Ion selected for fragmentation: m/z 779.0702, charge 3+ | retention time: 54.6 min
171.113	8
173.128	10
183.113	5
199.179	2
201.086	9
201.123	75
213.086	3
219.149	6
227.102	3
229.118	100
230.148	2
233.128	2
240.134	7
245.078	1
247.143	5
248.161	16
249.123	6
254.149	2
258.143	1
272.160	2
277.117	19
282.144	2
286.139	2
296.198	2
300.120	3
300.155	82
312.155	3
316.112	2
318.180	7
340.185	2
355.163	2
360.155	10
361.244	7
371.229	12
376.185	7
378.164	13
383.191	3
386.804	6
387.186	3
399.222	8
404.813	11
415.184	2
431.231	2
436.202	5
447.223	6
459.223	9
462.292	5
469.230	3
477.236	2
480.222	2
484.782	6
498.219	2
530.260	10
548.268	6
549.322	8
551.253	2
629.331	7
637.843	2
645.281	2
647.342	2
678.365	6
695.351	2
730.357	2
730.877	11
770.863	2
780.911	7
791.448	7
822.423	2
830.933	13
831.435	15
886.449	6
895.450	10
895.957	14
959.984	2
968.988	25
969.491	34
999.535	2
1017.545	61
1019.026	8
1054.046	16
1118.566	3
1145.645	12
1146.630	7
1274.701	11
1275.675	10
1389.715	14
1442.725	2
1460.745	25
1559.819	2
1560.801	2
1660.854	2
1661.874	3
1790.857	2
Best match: VEAVFETVADEKPELESTLTK
Confidence in the match: 0.99
PTMs: none
Formula: C103H167N23O38
Monoisotopic mass: 2334.1842 Da
Precursor mass error: +1.9 ppm
Bonds covered: 18 of 20
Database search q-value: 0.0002
Order taken from the database: P13-E14, T20-K21
Interpreted peaks:
int. AV: 171.11
int. EA: 201.09
a2: 201.12
int. VF-28: 219.15
int. PE: 227.10
b2: 229.12
y2-18: 230.15
int. EK-18: 240.13
int. DE: 245.08
int. VF: 247.14
y2: 248.16
int. FE-28: 249.12
int. EK: 258.14
a3: 272.16
int. FE: 277.12
b3-18: 282.14
int. VAD: 286.14
b3: 300.16
int. ADE: 316.11
int. AVF: 318.18
int. PEL: 340.19
int. FET-18: 360.16
y3: 361.24
a4: 371.23
int. VFE: 376.19
int. FET: 378.16
int. TVAD: 387.19
b4: 399.22
int. VADE: 415.18
int. EAVF: 447.22
y4: 462.29
int. PELE: 469.23
int. VFET: 477.24
y5: 549.32
y11-17^2+: 629.33
y11^2+: 637.84
y6: 678.37
y12^2+: 695.35
y13^2+: 730.88
y7: 791.45
y15-17^2+: 822.42
y15^2+: 830.93
y15^2+ 13C: 831.44
y16-18^2+: 886.45
y16^2+: 895.45
y16^2+ 13C: 895.96
y17-18^2+: 959.98
y17^2+: 968.99
y17^2+ 13C: 969.49
y9-18: 999.54
y9: 1017.55
y19^2+: 1054.05
y20^2+: 1118.57
y10: 1145.65
y12: 1389.72
y13-18: 1442.73
y13: 1460.75
y14: 1559.82
y15: 1660.85

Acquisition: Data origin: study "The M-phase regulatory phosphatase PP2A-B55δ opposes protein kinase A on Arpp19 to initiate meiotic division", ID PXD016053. Material from Xenopus laevis was analysed. The sample was digested using trypsin. Which instrument? Q Exactive Plus.